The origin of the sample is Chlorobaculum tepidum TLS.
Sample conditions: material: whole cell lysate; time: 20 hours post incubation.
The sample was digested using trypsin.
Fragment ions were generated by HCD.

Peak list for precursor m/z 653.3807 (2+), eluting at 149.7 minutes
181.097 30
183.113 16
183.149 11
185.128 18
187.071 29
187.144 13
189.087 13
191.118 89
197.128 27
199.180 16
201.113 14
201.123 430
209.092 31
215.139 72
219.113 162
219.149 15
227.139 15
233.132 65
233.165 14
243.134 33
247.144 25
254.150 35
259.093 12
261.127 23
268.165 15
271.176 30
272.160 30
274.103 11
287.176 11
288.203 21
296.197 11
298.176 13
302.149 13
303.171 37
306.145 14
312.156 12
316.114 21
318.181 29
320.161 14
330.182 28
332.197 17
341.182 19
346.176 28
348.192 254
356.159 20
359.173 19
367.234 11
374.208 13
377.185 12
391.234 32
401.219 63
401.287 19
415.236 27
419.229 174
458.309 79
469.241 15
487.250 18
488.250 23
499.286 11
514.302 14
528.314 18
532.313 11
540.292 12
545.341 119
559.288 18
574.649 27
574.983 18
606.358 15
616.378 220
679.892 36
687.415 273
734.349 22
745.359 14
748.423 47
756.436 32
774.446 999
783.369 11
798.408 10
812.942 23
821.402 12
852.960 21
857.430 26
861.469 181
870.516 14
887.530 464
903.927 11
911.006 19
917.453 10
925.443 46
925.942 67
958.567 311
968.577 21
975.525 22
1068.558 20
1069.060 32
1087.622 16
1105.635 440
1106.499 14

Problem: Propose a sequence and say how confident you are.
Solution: TVFAISAASGLLR
Confidence: 99%

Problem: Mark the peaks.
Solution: y2 288.203; y3 401.287; y4 458.309; y5 545.341; y6 616.378; y7 687.415; y8 774.446; y9 887.530; y10 958.567; y11 1105.635; b2 201.123; b3 348.192; b4 419.229; b5 532.313; y2-NH3 271.176; y5-NH3 528.314; y8-H2O 756.436; y11-H2O 1087.622; b2-H2O 183.113; b3-H2O 330.182; b4-H2O 401.219; b5-H2O 514.302; a4 391.234; int. AI 185.128; int. FA-CO 191.118; int. FA 219.113; int. VF-CO 219.149; int. VF 247.144; int. AIS-H2O 254.150; int. AIS 272.160; int. VFA 318.181; int. FAI 332.197

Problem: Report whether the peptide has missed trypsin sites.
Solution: None present.

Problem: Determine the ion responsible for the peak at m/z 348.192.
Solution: The peak at m/z 348.192 is b3: the first 3 residues (TVF), charge 1+.